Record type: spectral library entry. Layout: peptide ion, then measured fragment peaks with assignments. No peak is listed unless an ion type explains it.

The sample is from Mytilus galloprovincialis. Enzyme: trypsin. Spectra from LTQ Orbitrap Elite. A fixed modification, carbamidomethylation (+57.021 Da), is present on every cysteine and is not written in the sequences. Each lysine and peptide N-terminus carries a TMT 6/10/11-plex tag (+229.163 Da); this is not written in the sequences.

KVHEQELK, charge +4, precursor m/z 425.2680
mz:101.070 ab:12 [immonium Q]
mz:102.055 ab:25 [immonium E]
mz:110.071 ab:56 [immonium H]
mz:230.170 ab:43 [cleaved tag]
mz:240.097 ab:5 [int EQ-H2O]
mz:258.108 ab:2 [int EQ]
mz:343.752 ab:5 [b2++]
mz:376.276 ab:100 [y1]
mz:476.803 ab:7 [b4++]
mz:489.360 ab:54 [y2]
mz:540.830 ab:2 [b5++]
mz:559.435 ab:2 [a1]
mz:587.429 ab:11 [b1]
mz:600.393 ab:13 [y3-H2O]
mz:618.402 ab:29 [y3]
mz:658.500 ab:11 [a2]
mz:686.498 ab:6 [b2]
mz:728.447 ab:2 [y4-H2O]
mz:729.435 ab:15 [y4-NH3]
mz:746.463 ab:3 [y4]
mz:795.560 ab:13 [a3]
mz:823.555 ab:21 [b3]
Certainty: 99%